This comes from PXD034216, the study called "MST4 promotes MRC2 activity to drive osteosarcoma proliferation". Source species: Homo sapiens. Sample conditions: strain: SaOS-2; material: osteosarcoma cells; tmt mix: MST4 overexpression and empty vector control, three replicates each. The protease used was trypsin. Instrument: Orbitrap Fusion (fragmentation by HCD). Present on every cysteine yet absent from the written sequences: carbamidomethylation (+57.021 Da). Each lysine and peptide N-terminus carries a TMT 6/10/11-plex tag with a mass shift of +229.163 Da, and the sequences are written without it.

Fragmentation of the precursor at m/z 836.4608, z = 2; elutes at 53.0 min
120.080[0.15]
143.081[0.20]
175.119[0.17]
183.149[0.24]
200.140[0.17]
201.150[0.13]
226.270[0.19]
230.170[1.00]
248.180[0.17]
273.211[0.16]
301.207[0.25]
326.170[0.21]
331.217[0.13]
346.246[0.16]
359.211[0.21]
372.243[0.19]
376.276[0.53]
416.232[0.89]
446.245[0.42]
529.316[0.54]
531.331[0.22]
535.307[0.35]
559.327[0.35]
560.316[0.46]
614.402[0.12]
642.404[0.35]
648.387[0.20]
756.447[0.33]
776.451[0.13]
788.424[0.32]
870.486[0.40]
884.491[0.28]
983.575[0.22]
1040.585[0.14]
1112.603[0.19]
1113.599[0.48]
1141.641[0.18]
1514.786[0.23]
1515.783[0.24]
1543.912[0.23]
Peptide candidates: {"ESLPIDIDQLSGR": "secure"}
Intensity explained: 39%; Backbone bonds with an ion: 6 of 12; Source protein: Oxidation resistance protein 1 (OXR1, Q8N573); Position in protein: 284-296; Protein's organism: Homo sapiens; Neutral mass: 1670.907 Da; Order not fixed by the main ion series: P4-D6, I7-D8, Q9-G12
Peak labels: {"tag ion": 230.170, "y10": 1113.599, "y5": 560.316, "b2": 446.245, "b3": 559.327, "y7": 788.424, "b6": 884.491, "a3": 531.331, "int(PID)": 326.170, "b1": 359.211, "b8": 1112.603, "y1": 175.119, "a1": 331.217}